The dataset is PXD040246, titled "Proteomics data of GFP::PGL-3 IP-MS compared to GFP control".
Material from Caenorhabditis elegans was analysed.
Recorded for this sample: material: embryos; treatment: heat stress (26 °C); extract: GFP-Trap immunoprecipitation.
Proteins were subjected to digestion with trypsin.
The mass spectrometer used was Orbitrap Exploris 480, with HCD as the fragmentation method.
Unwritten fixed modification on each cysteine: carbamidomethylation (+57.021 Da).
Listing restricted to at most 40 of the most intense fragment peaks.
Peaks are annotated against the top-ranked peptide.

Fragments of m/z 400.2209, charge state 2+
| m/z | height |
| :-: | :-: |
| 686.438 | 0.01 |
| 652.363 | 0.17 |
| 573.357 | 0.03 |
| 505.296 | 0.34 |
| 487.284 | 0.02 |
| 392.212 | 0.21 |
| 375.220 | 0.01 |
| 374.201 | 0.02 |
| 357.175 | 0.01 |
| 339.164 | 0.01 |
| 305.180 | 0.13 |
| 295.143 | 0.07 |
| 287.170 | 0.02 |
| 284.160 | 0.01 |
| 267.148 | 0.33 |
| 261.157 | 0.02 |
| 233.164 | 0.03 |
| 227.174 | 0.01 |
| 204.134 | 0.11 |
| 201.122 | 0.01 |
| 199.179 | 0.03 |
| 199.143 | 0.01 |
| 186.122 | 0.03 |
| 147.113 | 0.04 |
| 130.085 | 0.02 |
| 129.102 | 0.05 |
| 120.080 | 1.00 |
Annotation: y1 147.113 | y2 204.134 | y3 305.180 | y4 392.212 | y5 505.296 | y6 652.363 | b2 295.143 | y1-18 129.102 | y1-17 130.085 | y2-18 186.122 | y3-18 287.170 | y4-18 374.201 | y5-18 487.284 | a2 267.148 | internal-IS 201.122 | internal-FI-28 233.164 | internal-FI 261.157 | Imm-F 120.080
Best match: FFISTGK (99%)
Modified residues: none
Intensity explained: 95%
Backbone bonds with an ion: 6 of 6
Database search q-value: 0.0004
Taxon: Caenorhabditis elegans
Measured neutral mass: 798.427 Da
Residues the ladder does not order: none